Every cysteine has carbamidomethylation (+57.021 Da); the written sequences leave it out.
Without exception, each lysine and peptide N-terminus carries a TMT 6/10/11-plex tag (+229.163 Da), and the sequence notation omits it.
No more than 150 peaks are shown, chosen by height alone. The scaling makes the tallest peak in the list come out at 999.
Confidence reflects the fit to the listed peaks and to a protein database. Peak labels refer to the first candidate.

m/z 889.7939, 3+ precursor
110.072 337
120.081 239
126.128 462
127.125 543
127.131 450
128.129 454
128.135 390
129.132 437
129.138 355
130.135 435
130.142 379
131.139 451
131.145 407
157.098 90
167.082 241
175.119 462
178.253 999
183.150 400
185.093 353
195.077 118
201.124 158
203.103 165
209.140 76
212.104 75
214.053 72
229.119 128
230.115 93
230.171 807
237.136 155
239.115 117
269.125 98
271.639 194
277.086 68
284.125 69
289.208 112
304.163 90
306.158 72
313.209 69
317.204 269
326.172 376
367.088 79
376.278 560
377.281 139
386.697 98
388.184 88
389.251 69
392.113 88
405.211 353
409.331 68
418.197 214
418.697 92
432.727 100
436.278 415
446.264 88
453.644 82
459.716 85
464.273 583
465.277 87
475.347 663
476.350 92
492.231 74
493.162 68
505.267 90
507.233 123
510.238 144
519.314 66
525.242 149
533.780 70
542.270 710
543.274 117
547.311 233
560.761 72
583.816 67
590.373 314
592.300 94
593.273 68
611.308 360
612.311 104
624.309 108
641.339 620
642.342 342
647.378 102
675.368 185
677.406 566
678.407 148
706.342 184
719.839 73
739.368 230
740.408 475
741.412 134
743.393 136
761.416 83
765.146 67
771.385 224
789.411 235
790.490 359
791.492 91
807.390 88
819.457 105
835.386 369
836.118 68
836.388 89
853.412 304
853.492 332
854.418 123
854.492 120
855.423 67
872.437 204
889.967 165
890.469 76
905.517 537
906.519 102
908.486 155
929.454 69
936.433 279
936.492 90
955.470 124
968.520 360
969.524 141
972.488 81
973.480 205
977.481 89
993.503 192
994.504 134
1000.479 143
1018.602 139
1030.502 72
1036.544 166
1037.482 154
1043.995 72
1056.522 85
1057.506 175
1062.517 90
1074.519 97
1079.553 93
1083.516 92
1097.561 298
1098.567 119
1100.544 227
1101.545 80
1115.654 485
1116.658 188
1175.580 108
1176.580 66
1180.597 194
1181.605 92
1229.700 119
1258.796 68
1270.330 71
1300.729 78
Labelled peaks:
m/z 376.28: y1 +K
m/z 475.35: y2 +V
m/z 590.37: y3 +D
m/z 677.41: y4 +S
m/z 790.49: y5 +L
m/z 905.52: y6 +D
m/z 1018.60: y7 +I
m/z 1115.65: y8 +P
m/z 1229.70: y9 +N
m/z 1300.73: y10 +A
m/z 505.27: b2 +M(+15.99)Q
m/z 592.30: b3 +S
m/z 706.34: b4 +N
m/z 835.39: b5 +E
m/z 936.43: b6 +T
m/z 1037.48: b7 +T
m/z 908.49: y15-NH3++
m/z 642.34: b4-CH4SO
m/z 771.39: b5-CH4SO
m/z 872.44: b6-CH4SO
m/z 973.48: b7-CH4SO
m/z 1175.58: b9-CH4SO
m/z 807.39: a5
m/z 326.17: int PID
m/z 230.17: tag ion
m/z 126.13: reporter
m/z 127.13: reporter
m/z 127.13: reporter
m/z 128.13: reporter
m/z 128.14: reporter
m/z 129.13: reporter
m/z 129.14: reporter
m/z 130.14: reporter
m/z 130.14: reporter
m/z 131.14: reporter
m/z 131.15: reporter
m/z 377.28: y1 isotope
m/z 476.35: y2 isotope
m/z 678.41: y4 isotope
m/z 791.49: y5 isotope
m/z 836.39: b5 isotope
m/z 906.52: y6 isotope
m/z 1116.66: y8 isotope
m/z 1176.58: b9-CH4SO isotope
Assignment: M(+15.99)QSNETTTTQANPIDLSDVK [99%]
Modified residues: oxidation on M1 | Error: +4.6 ppm | Share of listed intensity explained: 43% | Bond coverage: 16 of 19 | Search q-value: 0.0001 | Protein match: Uncharacterized protein (Dhaf_1039, B8FZM5) | Residues: 1-20 | Measured neutral mass: 2666.360 Da

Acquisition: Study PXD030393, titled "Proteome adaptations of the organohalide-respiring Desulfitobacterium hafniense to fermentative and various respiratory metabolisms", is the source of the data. The sample was taken from Desulfitobacterium hafniense DCB-2. The sample: strain: DCB-2; material: cells; extract: OFF-Gel peptide fraction; fraction: 01. enzyme=trypsin. Peptides were fragmented with HCD and the spectra were recorded on Orbitrap Fusion Lumos.